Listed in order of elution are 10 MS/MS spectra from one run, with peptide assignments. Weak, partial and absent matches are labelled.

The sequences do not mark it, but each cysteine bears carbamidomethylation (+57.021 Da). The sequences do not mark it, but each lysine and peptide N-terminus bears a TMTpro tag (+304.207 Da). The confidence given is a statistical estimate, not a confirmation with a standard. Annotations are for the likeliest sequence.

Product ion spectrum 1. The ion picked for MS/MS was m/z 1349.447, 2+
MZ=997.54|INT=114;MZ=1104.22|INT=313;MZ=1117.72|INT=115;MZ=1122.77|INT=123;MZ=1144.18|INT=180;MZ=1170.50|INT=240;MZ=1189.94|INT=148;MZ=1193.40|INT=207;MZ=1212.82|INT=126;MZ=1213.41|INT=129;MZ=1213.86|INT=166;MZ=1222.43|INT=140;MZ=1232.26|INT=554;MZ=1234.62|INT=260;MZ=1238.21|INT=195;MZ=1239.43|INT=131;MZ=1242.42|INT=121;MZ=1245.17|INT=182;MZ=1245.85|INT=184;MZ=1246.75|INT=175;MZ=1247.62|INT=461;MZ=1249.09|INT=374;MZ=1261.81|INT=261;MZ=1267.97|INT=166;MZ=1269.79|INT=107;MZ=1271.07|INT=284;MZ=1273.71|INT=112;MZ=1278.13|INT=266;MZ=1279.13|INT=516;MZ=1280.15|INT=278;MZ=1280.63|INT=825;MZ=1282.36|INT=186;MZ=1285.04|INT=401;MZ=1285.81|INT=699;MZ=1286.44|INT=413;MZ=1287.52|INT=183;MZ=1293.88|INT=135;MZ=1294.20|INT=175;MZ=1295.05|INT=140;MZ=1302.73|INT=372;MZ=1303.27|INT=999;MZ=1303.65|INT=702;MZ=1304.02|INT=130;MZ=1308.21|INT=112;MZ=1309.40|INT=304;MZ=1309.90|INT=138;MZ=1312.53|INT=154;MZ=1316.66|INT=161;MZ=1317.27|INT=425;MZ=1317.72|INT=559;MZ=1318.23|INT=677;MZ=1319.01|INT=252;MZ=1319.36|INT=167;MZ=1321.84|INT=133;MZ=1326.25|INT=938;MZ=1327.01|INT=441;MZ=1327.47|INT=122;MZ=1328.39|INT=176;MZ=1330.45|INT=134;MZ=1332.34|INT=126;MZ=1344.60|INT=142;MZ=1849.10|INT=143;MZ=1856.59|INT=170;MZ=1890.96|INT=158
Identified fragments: no assignments
Ranked matches: not identified

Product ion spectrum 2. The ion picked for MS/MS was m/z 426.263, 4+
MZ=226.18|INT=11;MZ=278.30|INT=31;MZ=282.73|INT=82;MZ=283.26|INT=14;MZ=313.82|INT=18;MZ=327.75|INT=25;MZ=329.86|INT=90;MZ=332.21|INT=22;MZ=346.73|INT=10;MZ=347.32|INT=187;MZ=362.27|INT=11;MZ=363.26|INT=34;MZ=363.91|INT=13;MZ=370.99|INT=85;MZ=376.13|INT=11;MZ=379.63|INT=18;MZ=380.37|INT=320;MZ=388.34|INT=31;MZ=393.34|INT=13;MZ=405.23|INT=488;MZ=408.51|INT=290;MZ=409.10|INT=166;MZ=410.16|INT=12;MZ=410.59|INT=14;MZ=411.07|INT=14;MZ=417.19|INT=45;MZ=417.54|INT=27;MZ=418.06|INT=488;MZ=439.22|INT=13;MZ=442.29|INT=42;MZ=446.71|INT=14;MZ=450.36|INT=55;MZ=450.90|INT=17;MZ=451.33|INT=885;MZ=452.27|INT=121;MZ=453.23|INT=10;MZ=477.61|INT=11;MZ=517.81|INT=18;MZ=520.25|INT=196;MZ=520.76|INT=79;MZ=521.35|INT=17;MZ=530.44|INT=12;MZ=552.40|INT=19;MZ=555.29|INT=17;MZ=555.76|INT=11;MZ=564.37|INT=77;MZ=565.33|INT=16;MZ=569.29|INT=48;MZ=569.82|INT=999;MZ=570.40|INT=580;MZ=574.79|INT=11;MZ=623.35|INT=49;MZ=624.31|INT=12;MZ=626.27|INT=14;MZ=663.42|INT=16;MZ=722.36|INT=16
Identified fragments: 451.33 (y1), 564.37 (y2), 282.73 (y2^2), 332.21 (y3^2), 442.29 (b1), 278.30 (b2^2), 520.25 (b6^2), 569.82 (b7^2), 380.37 (b7^3), 418.06 (b8^3), 452.27 (y1+i), 565.33 (y2+i)
Ranked matches:
  HLHSIM[+15.9949]VLK, probability 98%
Theoretical neutral mass: 1701.0257 Da
Cleavages seen: 5 of 8

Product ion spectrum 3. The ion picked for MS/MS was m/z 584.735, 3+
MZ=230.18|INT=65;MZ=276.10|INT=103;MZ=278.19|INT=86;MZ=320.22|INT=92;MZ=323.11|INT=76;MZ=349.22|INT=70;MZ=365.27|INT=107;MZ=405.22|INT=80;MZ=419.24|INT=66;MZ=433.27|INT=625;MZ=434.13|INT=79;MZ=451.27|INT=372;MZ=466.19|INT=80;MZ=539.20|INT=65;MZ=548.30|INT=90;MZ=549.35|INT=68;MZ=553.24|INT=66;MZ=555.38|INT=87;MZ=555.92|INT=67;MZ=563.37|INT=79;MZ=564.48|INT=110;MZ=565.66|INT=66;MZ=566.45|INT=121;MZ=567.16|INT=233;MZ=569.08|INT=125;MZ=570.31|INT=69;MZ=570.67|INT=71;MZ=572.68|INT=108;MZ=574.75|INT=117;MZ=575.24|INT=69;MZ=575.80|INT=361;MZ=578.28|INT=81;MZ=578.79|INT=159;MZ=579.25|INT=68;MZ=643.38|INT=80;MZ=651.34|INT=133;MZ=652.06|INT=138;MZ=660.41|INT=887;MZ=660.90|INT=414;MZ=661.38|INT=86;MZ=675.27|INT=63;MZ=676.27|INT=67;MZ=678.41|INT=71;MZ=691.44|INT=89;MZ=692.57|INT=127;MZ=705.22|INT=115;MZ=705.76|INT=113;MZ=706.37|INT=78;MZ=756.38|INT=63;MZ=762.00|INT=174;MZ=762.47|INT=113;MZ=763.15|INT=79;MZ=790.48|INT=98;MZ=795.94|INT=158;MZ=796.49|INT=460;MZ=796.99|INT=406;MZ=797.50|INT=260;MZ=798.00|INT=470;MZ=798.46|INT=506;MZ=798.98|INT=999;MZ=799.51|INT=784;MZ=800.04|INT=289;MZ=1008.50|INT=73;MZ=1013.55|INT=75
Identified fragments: 451.27 (y1), 555.38 (y4^2), 660.41 (y6^2), 433.27 (b1), 643.38 (b3), 756.38 (b4), 651.34 (b6^2), 405.22 (a1), 578.79 (prec-18^3), 434.13 (b1+i)
Ranked matches:
  QPILLKK, probability 35%
  none of these, probability 65%

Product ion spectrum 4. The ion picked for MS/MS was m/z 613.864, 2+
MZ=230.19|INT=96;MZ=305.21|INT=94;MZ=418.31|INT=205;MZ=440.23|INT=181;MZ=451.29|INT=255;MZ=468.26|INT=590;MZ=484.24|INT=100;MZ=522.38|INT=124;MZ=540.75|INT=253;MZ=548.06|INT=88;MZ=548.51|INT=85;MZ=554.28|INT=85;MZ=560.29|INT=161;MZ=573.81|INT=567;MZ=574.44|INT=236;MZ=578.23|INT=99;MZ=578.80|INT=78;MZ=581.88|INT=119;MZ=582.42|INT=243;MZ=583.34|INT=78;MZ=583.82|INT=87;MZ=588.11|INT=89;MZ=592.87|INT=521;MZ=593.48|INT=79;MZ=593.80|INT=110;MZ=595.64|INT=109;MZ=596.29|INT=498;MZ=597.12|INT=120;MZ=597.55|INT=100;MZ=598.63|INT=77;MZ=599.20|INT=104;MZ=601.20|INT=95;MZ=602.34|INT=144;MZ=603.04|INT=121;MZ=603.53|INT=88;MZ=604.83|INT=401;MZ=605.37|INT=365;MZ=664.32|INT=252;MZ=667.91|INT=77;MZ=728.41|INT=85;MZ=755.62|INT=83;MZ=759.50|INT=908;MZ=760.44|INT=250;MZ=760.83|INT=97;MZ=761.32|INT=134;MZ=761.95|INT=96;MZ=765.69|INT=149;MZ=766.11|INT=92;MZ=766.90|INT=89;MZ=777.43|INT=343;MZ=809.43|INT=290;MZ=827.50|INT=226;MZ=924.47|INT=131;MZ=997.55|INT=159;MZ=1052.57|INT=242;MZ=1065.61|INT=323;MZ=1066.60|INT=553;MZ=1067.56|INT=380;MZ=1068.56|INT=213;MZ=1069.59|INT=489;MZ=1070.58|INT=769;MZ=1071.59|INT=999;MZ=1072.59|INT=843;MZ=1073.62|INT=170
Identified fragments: 759.50 (y6), 468.26 (b1), 664.32 (b3), 777.43 (b4), 924.47 (b5), 1052.57 (b6), 440.23 (a1), 604.83 (prec-18^2), 760.44 (y6+i)
Ranked matches:
  YPVLFQR, probability 50%
  none of these, probability 50%

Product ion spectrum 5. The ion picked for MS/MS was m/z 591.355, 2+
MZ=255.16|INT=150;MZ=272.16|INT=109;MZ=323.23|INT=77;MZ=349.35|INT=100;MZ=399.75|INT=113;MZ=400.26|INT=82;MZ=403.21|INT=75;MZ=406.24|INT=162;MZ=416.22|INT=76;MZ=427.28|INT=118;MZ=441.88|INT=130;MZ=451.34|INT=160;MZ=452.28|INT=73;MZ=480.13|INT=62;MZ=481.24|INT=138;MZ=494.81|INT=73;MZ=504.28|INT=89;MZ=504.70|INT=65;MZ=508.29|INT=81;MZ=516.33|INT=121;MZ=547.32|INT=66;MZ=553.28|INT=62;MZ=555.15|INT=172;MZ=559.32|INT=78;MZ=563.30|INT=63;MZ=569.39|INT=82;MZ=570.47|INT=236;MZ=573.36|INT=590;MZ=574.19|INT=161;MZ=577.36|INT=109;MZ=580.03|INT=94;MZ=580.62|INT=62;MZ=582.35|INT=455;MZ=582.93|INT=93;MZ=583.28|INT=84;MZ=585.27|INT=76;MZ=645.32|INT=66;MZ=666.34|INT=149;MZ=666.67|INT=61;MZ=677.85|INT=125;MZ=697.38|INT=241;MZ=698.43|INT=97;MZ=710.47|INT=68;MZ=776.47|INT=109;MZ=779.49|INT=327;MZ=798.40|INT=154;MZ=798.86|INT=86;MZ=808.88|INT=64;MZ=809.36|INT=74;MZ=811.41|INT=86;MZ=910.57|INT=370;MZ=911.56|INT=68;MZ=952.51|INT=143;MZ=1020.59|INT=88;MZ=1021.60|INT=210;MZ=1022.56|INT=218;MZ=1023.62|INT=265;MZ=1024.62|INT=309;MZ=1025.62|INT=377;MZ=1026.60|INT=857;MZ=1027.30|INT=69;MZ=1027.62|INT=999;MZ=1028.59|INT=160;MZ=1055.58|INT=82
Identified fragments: 272.16 (y2), 403.21 (y3), 516.33 (y4), 776.47 (y6), 406.24 (b1), 553.28 (b2), 666.34 (b3), 779.49 (b4), 910.57 (b5), 255.16 (y2-17), 582.35 (prec-18^2), 911.56 (b5+i)
Ranked matches:
  TFLLMPR, probability 95%
Theoretical neutral mass: 1180.6963 Da
Cleavages seen: 5 of 6

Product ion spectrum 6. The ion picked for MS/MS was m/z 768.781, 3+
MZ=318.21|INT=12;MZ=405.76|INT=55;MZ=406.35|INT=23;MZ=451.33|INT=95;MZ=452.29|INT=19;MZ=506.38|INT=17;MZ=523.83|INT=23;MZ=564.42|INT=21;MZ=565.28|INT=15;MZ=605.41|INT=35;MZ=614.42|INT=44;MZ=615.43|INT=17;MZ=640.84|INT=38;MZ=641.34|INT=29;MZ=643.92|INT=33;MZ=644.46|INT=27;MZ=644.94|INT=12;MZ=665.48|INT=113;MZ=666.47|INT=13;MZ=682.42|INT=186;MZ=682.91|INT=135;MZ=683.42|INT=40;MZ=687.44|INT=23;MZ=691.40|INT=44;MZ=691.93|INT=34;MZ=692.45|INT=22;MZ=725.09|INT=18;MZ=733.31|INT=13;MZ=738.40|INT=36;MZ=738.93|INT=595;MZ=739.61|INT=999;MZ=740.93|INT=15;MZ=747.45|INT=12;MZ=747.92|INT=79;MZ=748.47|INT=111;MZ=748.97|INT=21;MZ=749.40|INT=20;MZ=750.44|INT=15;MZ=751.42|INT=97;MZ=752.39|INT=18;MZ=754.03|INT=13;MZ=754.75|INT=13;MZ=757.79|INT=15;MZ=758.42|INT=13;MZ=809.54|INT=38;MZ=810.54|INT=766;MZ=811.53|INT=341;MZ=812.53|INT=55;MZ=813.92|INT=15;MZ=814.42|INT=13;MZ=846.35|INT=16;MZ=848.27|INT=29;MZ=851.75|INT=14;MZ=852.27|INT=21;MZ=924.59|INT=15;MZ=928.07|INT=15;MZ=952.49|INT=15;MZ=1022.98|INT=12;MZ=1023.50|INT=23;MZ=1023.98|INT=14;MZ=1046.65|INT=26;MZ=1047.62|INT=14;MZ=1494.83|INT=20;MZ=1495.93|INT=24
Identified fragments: 451.33 (y1), 614.42 (y2), 810.54 (y4), 405.76 (y4^2), 1046.65 (b7), 523.83 (b7^2), 605.41 (b8^2), 640.84 (b9^2), 691.40 (b10^2), 1494.83 (b11), 747.92 (b11^2), 682.42 (b10-18^2), 738.93 (b11-18^2), 452.29 (y1+i), 615.43 (y2+i), 811.53 (y4+i), 1047.62 (b7+i)
Ranked matches:
  LGLNCAIYATIPVYK, probability 75%
  none of these, probability 25%

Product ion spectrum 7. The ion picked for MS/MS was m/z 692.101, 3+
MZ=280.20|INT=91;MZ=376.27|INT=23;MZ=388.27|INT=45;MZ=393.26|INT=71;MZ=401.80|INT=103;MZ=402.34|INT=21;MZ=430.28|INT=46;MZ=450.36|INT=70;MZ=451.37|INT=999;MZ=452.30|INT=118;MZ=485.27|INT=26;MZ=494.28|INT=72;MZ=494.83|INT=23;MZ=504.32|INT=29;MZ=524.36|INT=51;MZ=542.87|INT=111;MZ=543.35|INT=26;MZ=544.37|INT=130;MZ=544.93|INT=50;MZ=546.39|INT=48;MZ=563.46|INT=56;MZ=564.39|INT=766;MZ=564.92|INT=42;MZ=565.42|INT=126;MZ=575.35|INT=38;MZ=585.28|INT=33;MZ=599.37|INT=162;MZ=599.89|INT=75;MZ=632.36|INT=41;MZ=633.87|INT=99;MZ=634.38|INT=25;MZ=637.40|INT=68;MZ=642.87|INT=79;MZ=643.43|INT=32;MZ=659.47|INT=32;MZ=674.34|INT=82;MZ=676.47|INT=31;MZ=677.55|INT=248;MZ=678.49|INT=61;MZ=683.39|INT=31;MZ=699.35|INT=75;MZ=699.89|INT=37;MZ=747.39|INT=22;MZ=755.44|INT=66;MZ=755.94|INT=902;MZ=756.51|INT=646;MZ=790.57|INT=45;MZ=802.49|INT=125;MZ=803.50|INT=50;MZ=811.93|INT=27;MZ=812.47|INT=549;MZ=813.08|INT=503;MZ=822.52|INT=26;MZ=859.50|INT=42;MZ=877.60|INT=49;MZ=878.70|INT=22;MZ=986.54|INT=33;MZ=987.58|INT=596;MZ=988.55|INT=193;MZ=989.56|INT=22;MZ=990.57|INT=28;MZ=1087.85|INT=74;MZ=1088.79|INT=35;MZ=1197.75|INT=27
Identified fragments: 451.37 (y1), 564.39 (y2), 677.55 (y3), 790.57 (y4), 564.92 (b7^2), 642.87 (b8^2), 755.94 (b10^2), 812.47 (b11^2), 546.39 (y2-18), 659.47 (y3-18), 544.37 (b2-18), 633.87 (b8-18^2), 452.30 (y1+i), 678.49 (y3+i)
Ranked matches:
  EQLIPENRLLLK, probability 70%
  VEKFGDLILK, probability 10%
  none of these, probability 20%
More than one sequence is compatible with the scan.

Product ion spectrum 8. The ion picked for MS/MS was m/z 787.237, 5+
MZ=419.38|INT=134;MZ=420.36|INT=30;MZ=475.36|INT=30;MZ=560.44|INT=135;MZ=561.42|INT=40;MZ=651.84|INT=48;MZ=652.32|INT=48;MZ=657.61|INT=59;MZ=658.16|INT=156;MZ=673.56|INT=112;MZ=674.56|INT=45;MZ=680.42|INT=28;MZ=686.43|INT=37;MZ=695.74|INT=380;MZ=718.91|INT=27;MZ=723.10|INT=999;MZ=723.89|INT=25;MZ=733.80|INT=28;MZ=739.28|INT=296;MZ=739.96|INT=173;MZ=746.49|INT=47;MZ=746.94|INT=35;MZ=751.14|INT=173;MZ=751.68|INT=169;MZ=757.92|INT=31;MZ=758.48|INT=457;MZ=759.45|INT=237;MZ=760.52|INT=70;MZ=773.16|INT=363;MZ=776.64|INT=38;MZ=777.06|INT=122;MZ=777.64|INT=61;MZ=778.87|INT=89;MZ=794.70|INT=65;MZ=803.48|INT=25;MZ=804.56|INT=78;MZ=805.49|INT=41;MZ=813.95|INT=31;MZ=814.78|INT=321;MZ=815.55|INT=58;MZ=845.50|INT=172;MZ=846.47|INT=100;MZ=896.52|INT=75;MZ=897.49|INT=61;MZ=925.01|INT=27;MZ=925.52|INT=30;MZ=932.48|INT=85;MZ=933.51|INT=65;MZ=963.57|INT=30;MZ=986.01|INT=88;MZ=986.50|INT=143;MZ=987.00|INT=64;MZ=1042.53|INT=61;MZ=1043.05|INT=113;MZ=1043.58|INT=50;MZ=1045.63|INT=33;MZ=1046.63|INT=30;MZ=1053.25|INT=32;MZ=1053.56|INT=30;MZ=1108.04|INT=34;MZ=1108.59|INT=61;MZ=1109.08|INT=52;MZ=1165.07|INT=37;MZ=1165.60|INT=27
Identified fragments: no assignments
Ranked matches: unidentified

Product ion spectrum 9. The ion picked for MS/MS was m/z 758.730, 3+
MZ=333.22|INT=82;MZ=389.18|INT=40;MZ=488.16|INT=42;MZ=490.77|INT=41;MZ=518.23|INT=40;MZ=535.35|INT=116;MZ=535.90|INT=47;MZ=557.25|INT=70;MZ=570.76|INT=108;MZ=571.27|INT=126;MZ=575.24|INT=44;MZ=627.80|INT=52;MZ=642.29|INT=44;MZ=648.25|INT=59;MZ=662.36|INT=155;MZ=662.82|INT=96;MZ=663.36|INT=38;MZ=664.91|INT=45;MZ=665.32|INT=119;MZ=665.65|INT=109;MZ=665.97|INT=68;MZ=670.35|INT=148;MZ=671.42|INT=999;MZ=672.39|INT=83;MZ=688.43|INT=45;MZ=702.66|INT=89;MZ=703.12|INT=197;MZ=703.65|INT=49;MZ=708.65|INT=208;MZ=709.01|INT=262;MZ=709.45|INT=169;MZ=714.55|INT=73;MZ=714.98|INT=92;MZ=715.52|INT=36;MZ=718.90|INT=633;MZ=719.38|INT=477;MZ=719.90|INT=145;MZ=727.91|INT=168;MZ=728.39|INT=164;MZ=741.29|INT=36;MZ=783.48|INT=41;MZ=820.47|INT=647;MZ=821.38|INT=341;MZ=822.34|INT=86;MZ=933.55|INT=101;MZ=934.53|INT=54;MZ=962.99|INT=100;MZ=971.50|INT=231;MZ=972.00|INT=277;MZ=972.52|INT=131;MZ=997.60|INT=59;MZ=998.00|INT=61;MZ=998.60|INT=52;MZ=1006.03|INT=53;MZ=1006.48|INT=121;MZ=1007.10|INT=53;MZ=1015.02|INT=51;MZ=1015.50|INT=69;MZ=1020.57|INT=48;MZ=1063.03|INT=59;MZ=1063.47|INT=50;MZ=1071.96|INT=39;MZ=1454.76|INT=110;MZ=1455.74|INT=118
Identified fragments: no assignments
Ranked matches: none found

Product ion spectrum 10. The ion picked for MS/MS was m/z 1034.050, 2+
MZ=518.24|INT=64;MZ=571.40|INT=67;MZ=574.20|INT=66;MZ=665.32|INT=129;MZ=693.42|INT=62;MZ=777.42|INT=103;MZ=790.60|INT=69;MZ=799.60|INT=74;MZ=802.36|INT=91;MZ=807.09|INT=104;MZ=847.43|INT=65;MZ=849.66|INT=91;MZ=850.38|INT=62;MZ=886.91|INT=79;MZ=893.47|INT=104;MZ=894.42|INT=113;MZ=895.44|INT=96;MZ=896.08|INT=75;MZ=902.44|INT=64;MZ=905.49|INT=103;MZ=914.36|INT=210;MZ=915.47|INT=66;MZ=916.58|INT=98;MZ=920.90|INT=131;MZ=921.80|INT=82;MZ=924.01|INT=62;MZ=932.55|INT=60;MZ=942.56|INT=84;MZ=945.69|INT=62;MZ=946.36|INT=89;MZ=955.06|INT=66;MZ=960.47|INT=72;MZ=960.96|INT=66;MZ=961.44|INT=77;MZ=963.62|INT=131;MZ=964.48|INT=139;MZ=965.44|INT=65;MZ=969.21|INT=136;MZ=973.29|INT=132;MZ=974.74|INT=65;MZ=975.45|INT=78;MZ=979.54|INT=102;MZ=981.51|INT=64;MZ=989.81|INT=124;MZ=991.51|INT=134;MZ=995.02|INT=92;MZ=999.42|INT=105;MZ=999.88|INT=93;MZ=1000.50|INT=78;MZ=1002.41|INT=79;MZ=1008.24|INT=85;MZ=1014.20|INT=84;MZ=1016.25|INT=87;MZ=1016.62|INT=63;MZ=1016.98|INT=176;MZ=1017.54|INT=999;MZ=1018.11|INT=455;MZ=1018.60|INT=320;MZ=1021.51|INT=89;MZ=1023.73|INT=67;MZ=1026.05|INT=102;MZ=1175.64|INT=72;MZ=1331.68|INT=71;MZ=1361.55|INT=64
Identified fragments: no assignments
Ranked matches: no reliable match

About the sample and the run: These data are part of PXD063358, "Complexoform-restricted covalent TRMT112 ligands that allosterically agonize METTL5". Source organism: Homo sapiens. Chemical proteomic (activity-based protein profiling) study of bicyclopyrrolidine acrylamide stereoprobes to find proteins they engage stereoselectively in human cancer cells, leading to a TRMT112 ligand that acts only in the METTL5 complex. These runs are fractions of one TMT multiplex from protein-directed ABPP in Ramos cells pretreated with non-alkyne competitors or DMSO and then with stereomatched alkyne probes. Sample details: strain: Ramos; material: cells; extract: streptavidin enrichment of probe-labelled proteins (protein-directed ABPP); method: TMT multiplex, MS3, Orbitrap; multiplexed conditions: DMSO or competitors FWG-1A, FWG-1B, FWG-2A, FWG-2B (50 µM, 3 h) followed by alkyne probes FWG-3A, FWG-3B, FWG-4A, FWG-4B (10 µM, 1 h); fraction: 01. Proteins were digested with trypsin. The fragments were produced by CID. Expect fragment mass errors of up to 0.5 m/z.